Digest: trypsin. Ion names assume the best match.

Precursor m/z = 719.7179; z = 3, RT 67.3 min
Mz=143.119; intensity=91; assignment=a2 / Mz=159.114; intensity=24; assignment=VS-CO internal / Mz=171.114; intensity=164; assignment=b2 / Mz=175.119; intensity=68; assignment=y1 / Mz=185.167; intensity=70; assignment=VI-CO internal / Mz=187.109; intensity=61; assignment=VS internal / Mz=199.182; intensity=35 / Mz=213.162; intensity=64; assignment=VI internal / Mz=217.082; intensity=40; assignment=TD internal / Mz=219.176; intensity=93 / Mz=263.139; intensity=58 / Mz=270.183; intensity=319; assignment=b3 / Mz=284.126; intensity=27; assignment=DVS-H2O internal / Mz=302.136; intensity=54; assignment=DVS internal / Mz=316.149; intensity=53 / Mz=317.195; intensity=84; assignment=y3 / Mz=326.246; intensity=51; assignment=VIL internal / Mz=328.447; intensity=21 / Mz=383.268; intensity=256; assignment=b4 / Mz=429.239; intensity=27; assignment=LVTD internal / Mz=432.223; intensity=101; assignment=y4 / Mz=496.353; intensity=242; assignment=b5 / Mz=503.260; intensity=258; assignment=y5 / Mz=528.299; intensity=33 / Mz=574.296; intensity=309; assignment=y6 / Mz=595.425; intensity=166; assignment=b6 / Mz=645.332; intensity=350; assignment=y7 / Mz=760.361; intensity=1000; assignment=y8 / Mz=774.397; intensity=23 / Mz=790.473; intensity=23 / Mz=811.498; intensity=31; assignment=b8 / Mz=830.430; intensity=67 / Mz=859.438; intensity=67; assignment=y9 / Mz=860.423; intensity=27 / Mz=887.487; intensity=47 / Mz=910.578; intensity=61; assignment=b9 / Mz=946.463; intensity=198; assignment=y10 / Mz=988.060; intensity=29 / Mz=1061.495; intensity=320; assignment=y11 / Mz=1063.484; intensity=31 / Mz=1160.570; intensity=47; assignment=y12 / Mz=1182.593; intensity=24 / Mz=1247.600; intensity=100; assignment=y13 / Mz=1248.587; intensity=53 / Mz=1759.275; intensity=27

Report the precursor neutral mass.
In daltons, 2156.132, from (m/z − 1.00728) × 3.

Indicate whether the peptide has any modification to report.
No modification to report.

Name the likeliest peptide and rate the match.
AVVILVTDVSVDSVDAAADAAR
Confidence: 99%

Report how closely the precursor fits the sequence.
Using the theoretical m/z of 719.7181, one obtains an error of -0.3 ppm.